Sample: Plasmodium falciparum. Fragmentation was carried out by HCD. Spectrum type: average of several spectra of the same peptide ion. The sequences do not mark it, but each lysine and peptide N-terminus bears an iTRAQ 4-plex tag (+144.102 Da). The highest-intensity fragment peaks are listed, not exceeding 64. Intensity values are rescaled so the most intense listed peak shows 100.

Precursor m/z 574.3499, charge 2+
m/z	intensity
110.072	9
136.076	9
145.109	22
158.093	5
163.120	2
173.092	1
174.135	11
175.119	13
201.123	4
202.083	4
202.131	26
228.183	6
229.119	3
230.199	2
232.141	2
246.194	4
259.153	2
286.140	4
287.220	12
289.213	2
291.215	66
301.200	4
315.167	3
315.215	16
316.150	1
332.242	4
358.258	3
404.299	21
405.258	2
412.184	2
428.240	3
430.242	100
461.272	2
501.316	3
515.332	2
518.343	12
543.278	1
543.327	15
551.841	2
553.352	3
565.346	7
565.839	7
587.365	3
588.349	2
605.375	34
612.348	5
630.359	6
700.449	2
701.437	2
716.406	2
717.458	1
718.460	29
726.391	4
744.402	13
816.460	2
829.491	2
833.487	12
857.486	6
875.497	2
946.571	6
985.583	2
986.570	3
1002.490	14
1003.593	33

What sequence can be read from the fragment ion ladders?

The precursor ion at m/z 574.3499 carries charge 2+, so its neutral mass is 1146.685 Da.

y-ion ladder, read starting at the C-terminus, from H2O plus a proton (19.018):
y1 291.215: +272.197 = K(+144.10)
y2 404.299: +113.084 = L/I
y3 518.343: +114.044 = N
y4 605.375: +87.032 = S
y5 718.460: +113.085 = L/I
y6 833.487: +115.027 = D
y7 946.571: +113.084 = L/I
From the final y ion to the full peptide (MH+): 201.12 = G with the terminal +144.10

b fragments, read from the N-terminus, starting with one proton (1.007):
b1 202.131: +201.124 = G with the terminal +144.10
b2 315.215: +113.084 = L/I
b3 430.242: +115.027 = D
b4 543.327: +113.085 = L/I
b5 630.359: +87.032 = S
b6 744.402: +114.043 = N
b7 857.486: +113.084 = L/I
Last b ion to MH+ minus water: 272.20 = K(+144.10)

GLDISNIK, calculated mass 1146.685 Da, is the peptide that was matched. The masses do not tell L from I, so that choice is not read from the ladders.

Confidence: 0.99
Ions assigned: [(291.215, "y1 +K"), (404.299, "y2 +I"), (518.343, "y3 +N"), (605.375, "y4 +S"), (718.460, "y5 +I"), (833.487, "y6 +D"), (946.571, "y7 +L"), (202.131, "b1 +G"), (315.215, "b2 +L"), (430.242, "b3 +D"), (543.327, "b4 +I"), (630.359, "b5 +S"), (744.402, "b6 +N"), (857.486, "b7 +I"), (501.316, "y3-NH3"), (587.365, "y4-H2O"), (588.349, "y4-NH3"), (700.449, "y5-H2O"), (701.437, "y5-NH3"), (816.460, "y6-NH3"), (612.348, "b5-H2O"), (726.391, "b6-H2O"), (174.135, "a1"), (287.220, "a2"), (515.332, "a4"), (716.406, "a6"), (829.491, "a7"), (565.346, "precursor-H2O(2+)"), (565.839, "precursor-NH3(2+)"), (201.123, "int IS"), (202.083, "int SN"), (229.119, "int LD"), (315.167, "int ISN"), (316.150, "int DIS"), (145.109, "cleaved tag")]